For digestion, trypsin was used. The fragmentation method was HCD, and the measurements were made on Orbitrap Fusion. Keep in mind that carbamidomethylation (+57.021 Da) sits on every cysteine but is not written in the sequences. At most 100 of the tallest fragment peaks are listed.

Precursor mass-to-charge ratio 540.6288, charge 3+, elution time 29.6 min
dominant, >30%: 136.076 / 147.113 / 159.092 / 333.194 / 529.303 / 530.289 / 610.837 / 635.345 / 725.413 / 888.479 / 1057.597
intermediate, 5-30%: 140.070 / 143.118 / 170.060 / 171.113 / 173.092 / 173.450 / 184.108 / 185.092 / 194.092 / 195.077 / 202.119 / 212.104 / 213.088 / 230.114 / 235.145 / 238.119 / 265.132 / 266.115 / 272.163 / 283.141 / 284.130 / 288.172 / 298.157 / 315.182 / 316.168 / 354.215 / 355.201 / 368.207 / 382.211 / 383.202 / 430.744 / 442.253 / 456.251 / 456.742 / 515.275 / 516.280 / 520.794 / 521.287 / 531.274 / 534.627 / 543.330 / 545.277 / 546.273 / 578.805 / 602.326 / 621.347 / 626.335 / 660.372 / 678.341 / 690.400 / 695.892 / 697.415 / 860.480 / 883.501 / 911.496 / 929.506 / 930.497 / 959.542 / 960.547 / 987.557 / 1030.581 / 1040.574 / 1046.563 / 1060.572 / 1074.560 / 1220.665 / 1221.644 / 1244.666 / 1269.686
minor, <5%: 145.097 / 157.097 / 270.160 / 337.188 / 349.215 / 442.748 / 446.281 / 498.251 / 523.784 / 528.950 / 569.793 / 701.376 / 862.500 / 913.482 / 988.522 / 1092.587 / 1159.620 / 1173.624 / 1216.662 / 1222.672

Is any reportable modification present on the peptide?
No, nothing to report.

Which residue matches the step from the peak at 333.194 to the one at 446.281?
Here the gap is 113.087, a match for leucine or isoleucine (L/I) with its residue mass of 113.084.

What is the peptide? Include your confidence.
QTAVYPNRFPLWK
Est. probability: 0.99

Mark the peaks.
| m/z | ion |
|---|---|
| 159.092 | imm(W) |
| 529.303 | y8²⁺ |
| 610.837 | y9²⁺ |
| 1057.597 | y8 |
| 136.076 | imm(Y) |
| 147.113 | y1 |
| 333.194 | y2 |
| 725.413 | int. PNRFPL |
| 635.345 | b11-H2O²⁺ |
| 212.104 | b2-H2O |
| 382.211 | b4-H2O |
| 578.805 | b10-H2O²⁺ |
| 534.627 | p-H2O³⁺ |
| 143.118 | int. AV-CO |
| 383.202 | b4-NH3 |
| 543.330 | y4 |
| 316.168 | y2-NH3 |
| 456.742 | b8-H2O²⁺ |
| 283.141 | b3-H2O |
| 660.372 | y10²⁺ |
| 545.277 | b5-H2O |
| 960.547 | y7 |
| 695.892 | y11²⁺ |
| 531.274 | int. YPNR |
| 1220.665 | y9 |
| 368.207 | int. PNR |
| 213.088 | b2-NH3 |
| 515.275 | int. PNRF |
| 202.119 | a2 |
| 171.113 | int. AV |
| 230.114 | b2 |
| 1269.686 | b11-H2O |
| 173.092 | int. TA |
| 602.326 | y9-NH3²⁺ |
| 930.497 | b8 |
| 284.130 | b3-NH3 |
| 1040.574 | y8-NH3 |
| 315.182 | y2-H2O |
| 520.794 | y8-NH3²⁺ |
| 272.163 | y4²⁺ |
| 690.400 | y5 |
| 337.188 | y5-NH3²⁺ |
| 145.097 | int. TA-CO |
| 446.281 | y3 |

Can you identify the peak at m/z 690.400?
For m/z 690.400, the assignment is y5: the last 5 residues (FPLWK), charge 1+.

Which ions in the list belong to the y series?
y1, y2, y3, y4, y5, y7, y8, y9, y10 and y11.